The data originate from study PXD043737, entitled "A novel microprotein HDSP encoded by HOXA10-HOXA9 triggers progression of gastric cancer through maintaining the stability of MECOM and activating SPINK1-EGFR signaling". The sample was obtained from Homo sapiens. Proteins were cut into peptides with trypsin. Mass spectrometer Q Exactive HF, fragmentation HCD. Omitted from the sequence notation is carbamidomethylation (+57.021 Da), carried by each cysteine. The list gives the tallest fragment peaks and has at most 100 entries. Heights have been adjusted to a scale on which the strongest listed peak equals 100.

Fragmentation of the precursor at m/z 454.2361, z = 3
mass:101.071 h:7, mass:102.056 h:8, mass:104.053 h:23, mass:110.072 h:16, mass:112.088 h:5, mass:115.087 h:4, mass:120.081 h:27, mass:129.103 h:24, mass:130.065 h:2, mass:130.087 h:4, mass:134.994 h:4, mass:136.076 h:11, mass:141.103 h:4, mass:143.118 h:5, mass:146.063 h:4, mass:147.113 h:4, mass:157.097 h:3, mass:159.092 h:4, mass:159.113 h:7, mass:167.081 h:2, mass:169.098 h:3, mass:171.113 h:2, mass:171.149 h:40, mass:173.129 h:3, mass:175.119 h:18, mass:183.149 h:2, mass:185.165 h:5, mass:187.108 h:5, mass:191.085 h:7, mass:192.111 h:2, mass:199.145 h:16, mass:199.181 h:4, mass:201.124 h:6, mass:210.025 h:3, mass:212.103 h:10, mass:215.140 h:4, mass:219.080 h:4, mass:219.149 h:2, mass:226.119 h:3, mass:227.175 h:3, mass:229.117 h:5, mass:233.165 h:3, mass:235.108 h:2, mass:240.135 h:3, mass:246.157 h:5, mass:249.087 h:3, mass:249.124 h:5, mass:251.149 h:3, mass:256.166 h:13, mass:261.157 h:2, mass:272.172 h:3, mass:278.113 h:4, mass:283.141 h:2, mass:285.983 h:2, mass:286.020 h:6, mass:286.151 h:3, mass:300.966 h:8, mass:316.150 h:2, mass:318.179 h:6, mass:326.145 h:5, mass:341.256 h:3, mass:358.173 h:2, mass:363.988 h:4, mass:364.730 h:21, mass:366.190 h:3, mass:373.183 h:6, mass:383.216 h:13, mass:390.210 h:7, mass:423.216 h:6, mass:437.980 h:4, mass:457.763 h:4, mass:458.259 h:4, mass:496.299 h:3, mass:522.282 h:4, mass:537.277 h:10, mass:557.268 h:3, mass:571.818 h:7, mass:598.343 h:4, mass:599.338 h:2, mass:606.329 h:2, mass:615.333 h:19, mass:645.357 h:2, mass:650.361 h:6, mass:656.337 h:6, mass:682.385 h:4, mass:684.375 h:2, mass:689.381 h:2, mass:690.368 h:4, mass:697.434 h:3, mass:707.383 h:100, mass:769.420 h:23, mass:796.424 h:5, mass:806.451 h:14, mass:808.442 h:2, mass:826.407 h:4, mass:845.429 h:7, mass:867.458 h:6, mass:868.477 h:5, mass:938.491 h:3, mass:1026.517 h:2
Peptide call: PNNPAANWLHAR
Estimated confidence: weak
Also possible: PNNPAANWIHAR (weak)
Leucine and isoleucine cannot be told apart here.
Precursor neutral mass: 1359.686 Da
Ion assignments under the best match: {"175.119": "y1+", "246.157": "y2+", "383.216": "y3+", "192.111": "y3++", "496.299": "y4+", "682.385": "y5+", "796.424": "y6+", "867.458": "y7+", "938.491": "y8+", "212.103": "b2+", "326.145": "b3+", "366.190": "y3-NH3+", "110.072": "imm. H", "112.088": "imm. R-NH3", "159.092": "imm. W"}